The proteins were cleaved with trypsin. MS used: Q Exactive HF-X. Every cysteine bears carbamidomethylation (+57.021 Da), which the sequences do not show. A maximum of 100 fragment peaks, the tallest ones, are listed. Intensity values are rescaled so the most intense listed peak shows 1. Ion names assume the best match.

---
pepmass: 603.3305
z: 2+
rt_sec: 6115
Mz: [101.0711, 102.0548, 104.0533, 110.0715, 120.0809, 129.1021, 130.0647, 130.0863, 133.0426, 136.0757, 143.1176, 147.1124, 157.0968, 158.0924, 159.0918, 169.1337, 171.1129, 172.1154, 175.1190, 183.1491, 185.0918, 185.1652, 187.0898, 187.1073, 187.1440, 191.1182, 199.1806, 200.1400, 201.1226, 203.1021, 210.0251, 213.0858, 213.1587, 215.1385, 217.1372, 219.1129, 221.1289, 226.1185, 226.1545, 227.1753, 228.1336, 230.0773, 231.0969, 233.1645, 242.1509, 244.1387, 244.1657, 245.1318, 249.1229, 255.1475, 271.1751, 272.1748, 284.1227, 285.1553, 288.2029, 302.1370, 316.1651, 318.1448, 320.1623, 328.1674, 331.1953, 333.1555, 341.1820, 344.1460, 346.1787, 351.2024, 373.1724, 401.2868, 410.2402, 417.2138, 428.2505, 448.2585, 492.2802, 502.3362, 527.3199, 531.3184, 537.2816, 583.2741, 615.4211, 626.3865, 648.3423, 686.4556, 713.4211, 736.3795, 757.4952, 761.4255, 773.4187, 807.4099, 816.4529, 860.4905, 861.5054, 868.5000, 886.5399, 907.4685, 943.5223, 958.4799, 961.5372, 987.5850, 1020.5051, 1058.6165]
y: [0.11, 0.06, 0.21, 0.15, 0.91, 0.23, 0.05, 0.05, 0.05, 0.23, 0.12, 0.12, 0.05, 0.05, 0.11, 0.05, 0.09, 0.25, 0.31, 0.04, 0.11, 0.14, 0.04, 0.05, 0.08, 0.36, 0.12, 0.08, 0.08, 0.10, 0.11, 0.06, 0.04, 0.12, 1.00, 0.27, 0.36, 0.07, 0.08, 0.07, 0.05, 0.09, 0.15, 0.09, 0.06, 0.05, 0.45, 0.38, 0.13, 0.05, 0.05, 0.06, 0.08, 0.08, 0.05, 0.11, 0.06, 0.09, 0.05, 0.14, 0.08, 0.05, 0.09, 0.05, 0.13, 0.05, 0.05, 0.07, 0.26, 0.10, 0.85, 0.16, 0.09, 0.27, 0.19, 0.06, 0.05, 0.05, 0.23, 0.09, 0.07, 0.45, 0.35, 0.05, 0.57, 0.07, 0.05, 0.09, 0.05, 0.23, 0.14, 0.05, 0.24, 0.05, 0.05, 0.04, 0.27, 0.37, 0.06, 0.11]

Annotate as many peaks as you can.
147.1124 = y1 +K | 244.1657 = y2 +P | 331.1953 = y3 +S | 428.2505 = y4 +P | 527.3199 = y5 +V | 626.3865 = y6 +V | 713.4211 = y7 +S | 860.4905 = y8 +F | 961.5372 = y9 +T | 245.1318 = b2 +ML | 346.1787 = b3 +T | 129.1021 = y1-H2O | 130.0863 = y1-NH3 | 226.1545 = y2-H2O | 410.2402 = y4-H2O | 943.5223 = y9-H2O | 328.1674 = b3-H2O | 217.1372 = a2 | 104.0533 = Imm-M | 120.0809 = Imm-F

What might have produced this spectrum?
* MLTFSVVPSPK (near certain)

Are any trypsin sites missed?
Zero.

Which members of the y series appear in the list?
y1, y2, y3, y4, y5, y6, y7, y8 and y9.

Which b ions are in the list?
b2 and b3.

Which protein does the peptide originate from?
Tubulin beta chain (DPMN_108110, A0A9D4K891, Dreissena polymorpha), residues 164 to 174.